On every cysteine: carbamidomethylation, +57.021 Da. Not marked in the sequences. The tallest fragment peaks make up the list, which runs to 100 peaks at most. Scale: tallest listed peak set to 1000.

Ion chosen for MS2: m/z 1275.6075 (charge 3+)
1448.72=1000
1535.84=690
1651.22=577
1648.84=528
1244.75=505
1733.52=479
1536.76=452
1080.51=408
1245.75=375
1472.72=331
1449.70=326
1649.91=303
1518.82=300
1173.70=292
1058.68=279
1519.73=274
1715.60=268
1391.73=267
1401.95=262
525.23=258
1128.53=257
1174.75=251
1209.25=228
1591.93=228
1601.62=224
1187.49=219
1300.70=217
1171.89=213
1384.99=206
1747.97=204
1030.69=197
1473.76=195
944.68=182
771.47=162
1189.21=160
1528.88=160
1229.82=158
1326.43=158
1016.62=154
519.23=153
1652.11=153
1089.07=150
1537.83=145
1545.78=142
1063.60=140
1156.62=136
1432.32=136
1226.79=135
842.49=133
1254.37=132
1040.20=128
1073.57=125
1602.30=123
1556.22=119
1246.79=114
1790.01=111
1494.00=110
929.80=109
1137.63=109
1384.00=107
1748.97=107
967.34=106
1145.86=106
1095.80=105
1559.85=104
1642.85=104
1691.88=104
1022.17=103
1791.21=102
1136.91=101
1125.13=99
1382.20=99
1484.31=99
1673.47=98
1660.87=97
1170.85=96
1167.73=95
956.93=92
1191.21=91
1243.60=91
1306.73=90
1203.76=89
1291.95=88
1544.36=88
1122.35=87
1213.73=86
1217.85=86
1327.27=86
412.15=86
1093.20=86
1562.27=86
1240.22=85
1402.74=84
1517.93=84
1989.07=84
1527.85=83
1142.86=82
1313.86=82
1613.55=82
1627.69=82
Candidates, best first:
#1 ASLGDAEGSRENLTASNYLQVLSGFADESAFVYNTK (near certain)
Modified residues: none | Chemical formula: C166H254N44O60 | Error: -4.4 ppm | Source protein: Uncharacterized protein (Tb11.02.3180, Q385L8) | Measured neutral mass: 3823.801 Da
Fragment ions:
mz,ion
525.23,y4
771.47,y6
842.49,y7
944.68,b10
1030.69,b20-H2O²⁺
1058.68,y9
1073.57,b11
1080.51,b21-H2O²⁺ or b21-NH3²⁺
1089.07,b21²⁺
1145.86,b22²⁺
1156.62,y10-NH3
1173.70,y10
1174.75,y10+i
1187.49,b12
1189.21,b23²⁺
1217.85,b24²⁺
1244.75,y11
1245.75,y11+i
1300.70,b13
1391.73,y12
1401.95,b14
1448.72,y13
1449.70,y13+i
1472.72,b15
1473.76,b15+i
1527.85,b30²⁺
1535.84,y14
1536.76,y14+i
1559.85,b16
1601.62,b31²⁺
1648.84,y15
1649.91,y15+i
1651.22,b32²⁺
1747.97,y16
1989.07,y18

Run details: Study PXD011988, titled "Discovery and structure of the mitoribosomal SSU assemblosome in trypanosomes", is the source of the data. Derived from Trypanosoma brucei brucei TREU927. Sample conditions: strain: TREU927; material: affinity-purified mitoribosomal small subunit assembly intermediate. Enzyme: trypsin. Source instrument: LTQ Orbitrap Elite. Fragment tolerance: 0.5 m/z.